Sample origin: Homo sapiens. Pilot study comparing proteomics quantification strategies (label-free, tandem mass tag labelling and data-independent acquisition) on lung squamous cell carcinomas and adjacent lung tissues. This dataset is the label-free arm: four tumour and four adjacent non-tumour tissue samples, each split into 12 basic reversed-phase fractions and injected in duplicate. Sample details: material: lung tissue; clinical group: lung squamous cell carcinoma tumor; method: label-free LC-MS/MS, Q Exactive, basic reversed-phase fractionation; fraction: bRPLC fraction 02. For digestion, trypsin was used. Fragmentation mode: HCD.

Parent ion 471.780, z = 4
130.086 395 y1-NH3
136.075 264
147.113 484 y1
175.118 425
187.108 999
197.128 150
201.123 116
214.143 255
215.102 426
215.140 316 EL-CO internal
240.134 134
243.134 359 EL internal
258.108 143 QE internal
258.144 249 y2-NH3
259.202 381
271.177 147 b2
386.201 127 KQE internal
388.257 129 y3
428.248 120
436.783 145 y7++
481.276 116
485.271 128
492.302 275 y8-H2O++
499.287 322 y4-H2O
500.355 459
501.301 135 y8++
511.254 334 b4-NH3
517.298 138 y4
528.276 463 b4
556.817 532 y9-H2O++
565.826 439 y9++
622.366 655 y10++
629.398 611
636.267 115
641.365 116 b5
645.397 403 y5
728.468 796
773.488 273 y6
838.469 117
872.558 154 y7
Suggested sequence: (+43.01)-VKQELLEEVKKELQK
Match probability: 90%
PTMs: carbamylation on the N-terminus; Formula: C83H146N22O27; Monoisotopic mass: 1883.0728 Da; Bonds covered: 11 of 14; Source protein: Vasodilator-stimulated phosphoprotein (VASP, P50552); Species: Homo sapiens; Order not shown by the fragments: V1-K2, Q3-E4, L13-Q14